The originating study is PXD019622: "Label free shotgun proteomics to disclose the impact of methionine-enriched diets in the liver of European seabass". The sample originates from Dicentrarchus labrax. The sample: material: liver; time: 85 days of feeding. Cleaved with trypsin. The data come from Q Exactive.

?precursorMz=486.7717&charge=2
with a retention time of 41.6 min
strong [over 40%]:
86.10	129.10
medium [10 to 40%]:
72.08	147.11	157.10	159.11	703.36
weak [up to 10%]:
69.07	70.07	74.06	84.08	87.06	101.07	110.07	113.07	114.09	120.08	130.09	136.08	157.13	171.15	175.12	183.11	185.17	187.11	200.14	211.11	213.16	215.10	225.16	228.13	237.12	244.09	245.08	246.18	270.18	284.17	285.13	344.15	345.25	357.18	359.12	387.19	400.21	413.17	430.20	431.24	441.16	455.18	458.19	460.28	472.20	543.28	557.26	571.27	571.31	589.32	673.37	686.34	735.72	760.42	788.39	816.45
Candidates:
1) GVINEDVVK | 99%
PTMs: none
Chemical formula: C42H73N11O15
Error: +0.1 ppm
Bond coverage: 7 of 8
Precursor neutral mass: 971.529 Da
Stretches of unproven order: G1-V2
Annotation:
72.08,imm. V
84.08,imm. K-NH3
86.10,imm. L/I
87.06,imm. N
129.10,a(2)
130.09,y(1)-NH3
147.11,y(1)
157.10,b(2)
185.17,int(VI-CO)
187.11,int(DV-CO)
200.14,int(IN-CO)
213.16,int(VI)
215.10,int(DV)
228.13,int(IN)
244.09,int(NE)
245.08,int(ED)
246.18,y(2)
270.18,b(3)
344.15,int(EDV)
345.25,y(3)
357.18,int(INE)
359.12,int(NED)
400.21,y(7)-NH3++
458.19,int(NEDV)
460.28,y(4)
472.20,int(INED)
571.31,y(5)-H2O
589.32,y(5)
686.34,y(6)-NH3
703.36,y(6)
816.45,y(7)